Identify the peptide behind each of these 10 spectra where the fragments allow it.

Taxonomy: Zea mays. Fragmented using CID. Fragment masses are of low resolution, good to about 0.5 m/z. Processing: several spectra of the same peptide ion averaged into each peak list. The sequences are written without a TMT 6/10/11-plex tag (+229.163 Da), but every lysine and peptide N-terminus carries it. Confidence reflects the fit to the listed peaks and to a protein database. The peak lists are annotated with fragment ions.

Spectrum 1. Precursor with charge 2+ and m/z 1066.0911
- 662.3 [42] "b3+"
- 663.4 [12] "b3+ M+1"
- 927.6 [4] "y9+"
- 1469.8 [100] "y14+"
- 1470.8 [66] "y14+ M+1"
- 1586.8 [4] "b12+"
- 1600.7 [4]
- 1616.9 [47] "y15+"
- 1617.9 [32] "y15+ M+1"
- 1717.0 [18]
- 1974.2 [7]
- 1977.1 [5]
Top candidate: WVFPETNTGIIVLAEGR (fairly confident)
Formula: C96[13C]4H156N23[15N]O27; Backbone bonds with an ion: 4 of 16

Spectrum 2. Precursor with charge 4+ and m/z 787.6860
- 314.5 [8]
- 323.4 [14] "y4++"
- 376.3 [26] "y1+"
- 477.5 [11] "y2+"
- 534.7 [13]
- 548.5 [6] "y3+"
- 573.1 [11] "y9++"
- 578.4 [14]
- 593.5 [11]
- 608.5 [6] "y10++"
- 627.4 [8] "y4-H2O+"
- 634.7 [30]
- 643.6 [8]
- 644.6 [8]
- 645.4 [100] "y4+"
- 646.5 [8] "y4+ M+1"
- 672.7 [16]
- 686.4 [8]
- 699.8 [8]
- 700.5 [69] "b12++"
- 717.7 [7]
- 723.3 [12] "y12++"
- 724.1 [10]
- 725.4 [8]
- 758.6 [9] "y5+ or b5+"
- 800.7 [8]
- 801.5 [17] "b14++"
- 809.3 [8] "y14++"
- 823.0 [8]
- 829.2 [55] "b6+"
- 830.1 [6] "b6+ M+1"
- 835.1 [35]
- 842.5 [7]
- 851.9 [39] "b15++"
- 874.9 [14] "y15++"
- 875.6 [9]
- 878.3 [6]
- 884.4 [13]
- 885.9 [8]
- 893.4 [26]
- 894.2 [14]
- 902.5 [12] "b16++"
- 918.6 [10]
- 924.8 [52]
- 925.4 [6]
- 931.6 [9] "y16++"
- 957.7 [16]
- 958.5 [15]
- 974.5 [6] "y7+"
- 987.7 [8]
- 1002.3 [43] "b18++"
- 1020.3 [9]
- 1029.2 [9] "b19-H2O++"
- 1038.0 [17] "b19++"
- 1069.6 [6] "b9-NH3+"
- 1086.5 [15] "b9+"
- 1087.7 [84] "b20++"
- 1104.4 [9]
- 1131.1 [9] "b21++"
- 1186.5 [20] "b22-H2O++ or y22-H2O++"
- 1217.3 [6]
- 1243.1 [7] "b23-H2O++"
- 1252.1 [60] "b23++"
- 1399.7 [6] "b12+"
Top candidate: TALQDAASVSLLMATTEAAVSELPATK (confident)
Formula: C131[13C]8H237N31[15N]2O46S; Backbone bonds with an ion: 17 of 26

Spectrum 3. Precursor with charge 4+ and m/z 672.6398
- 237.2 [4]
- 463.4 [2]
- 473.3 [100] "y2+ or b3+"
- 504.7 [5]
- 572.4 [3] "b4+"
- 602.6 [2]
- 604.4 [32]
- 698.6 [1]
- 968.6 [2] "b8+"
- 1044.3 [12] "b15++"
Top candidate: GVSVPALDKDALWEFQPK (fairly confident)
Formula: C117[13C]12H202N25[15N]3O33; Backbone bonds with an ion: 3 of 17

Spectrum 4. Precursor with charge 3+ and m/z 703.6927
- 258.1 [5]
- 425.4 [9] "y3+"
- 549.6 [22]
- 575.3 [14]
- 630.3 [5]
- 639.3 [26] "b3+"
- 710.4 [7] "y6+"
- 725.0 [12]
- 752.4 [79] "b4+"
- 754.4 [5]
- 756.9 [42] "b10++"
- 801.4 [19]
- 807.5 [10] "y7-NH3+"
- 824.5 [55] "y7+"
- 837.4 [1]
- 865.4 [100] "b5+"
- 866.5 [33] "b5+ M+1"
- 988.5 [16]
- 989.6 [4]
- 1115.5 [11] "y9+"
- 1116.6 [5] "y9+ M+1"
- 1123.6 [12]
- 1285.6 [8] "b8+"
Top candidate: M[Oxidation]FDLIEQYNLN[Deamidated]GHIR (confident)
Formula: C91[13C]4H146N23[15N]O28S; Backbone bonds with an ion: 8 of 14; Protein: Sucrose synthase 2 (SUS1, P49036); Position in protein: 632-646; Organism: Zea mays

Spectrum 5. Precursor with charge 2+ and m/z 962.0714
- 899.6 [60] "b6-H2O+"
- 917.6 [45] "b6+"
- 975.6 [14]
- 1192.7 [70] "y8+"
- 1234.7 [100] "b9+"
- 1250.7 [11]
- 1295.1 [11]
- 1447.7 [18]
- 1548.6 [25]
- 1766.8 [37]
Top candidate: SALETWGLFLVTK (fairly confident)
Formula: C86[13C]8H149N17[15N]2O23; Backbone bonds with an ion: 3 of 12

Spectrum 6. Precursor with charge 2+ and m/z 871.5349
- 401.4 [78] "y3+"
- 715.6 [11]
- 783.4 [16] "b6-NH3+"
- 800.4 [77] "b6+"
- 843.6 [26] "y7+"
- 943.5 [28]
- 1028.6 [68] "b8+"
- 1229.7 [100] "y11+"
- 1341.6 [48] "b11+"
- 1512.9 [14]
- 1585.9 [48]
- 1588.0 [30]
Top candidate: VLASSLVEVVDIIR (fairly confident)
Formula: C76[13C]4H141N18[15N]O23; Backbone bonds with an ion: 5 of 13

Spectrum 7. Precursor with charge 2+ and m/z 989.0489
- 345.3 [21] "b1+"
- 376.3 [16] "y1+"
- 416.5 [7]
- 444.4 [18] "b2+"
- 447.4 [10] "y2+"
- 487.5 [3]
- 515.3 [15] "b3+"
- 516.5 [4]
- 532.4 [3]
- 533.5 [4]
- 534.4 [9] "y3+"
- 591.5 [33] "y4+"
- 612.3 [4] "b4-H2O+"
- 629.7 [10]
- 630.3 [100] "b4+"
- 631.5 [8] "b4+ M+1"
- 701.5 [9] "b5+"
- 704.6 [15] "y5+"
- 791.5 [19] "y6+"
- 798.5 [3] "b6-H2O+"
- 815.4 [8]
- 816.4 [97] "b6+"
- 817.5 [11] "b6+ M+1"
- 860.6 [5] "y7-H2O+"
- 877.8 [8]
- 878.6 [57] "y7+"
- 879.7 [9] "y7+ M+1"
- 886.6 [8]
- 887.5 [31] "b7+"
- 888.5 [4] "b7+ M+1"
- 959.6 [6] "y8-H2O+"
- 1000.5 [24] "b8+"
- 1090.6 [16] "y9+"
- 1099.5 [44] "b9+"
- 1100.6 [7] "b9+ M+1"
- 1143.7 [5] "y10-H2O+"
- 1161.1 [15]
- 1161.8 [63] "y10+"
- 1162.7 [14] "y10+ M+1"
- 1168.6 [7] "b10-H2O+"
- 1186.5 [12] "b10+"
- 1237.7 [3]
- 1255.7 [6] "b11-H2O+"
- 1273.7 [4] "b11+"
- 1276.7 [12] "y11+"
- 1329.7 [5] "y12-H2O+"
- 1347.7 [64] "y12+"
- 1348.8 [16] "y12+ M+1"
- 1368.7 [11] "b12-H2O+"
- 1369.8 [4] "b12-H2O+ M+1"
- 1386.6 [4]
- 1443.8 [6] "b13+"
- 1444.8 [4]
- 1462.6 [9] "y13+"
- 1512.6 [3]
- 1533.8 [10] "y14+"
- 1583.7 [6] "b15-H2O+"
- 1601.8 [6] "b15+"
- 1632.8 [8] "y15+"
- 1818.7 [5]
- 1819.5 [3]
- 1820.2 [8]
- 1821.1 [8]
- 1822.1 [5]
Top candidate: DVADADALVSSLGSAK (confident)
Formula: C79[13C]8H147N19[15N]2O30; Backbone bonds with an ion: 15 of 15

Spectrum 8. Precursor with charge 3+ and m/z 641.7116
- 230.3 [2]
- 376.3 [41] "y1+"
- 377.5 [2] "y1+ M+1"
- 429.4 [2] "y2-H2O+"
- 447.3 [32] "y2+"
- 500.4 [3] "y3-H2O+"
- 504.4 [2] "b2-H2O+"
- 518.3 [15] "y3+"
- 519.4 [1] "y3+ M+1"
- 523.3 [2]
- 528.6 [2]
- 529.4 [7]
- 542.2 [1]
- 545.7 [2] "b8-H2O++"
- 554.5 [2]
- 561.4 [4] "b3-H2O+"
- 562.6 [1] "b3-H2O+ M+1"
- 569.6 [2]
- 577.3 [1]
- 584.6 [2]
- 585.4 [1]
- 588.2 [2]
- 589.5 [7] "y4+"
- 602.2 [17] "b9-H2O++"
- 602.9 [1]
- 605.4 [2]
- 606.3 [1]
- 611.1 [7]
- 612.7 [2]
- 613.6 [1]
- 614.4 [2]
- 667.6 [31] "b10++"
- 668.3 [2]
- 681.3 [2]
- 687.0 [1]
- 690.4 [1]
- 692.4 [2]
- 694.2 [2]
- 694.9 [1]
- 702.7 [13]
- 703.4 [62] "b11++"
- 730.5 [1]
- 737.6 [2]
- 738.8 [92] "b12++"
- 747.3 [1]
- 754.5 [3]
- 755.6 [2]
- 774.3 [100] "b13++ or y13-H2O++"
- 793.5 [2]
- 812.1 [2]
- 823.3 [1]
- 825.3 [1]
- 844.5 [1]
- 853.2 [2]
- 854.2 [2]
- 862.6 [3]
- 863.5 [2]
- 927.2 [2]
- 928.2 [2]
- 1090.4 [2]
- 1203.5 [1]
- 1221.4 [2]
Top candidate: EYGITVESIIAAAK (confident)
Formula: C82[13C]8H149N17[15N]2O26; Backbone bonds with an ion: 4 of 13; Protein: Transketolase, chloroplastic (Q7SIC9); Position in protein: 660-673; Organism: Zea mays

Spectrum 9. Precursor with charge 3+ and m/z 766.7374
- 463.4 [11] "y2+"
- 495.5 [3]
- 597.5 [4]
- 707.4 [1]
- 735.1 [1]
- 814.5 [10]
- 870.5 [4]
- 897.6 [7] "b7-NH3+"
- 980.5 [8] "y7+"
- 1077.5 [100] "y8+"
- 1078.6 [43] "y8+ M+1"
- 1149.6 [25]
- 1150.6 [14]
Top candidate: SAQPAETHVAPSEEATSK (tentative)

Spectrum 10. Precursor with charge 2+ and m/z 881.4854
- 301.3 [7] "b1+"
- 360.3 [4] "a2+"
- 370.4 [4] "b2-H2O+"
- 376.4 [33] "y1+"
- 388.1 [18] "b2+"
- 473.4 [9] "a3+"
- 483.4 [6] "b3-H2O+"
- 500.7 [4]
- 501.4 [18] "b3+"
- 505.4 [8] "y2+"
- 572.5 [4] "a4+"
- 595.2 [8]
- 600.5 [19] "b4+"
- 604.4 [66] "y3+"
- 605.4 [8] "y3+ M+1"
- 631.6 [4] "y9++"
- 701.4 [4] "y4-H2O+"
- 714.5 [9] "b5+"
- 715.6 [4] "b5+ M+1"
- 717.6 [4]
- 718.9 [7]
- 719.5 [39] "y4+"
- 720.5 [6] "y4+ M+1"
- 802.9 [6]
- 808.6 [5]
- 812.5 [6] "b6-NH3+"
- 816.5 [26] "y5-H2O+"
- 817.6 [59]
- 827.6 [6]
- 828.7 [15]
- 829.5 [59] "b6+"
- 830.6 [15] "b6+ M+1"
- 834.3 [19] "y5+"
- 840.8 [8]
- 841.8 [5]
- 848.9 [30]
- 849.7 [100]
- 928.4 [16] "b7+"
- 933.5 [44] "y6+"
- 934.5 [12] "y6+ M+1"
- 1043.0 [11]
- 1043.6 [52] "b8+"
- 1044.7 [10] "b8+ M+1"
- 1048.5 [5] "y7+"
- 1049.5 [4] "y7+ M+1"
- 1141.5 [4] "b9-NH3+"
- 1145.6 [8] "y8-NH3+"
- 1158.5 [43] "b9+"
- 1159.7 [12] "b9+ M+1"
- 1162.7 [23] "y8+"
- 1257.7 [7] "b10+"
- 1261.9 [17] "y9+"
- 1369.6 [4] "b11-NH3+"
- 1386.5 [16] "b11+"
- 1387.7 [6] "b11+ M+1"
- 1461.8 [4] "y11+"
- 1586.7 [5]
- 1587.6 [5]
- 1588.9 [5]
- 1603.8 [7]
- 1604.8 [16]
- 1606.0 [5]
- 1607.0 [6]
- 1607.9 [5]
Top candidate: ASLVNDVDDVEK (confident)
Formula: C70[13C]8H130N16[15N]2O27; Backbone bonds with an ion: 11 of 11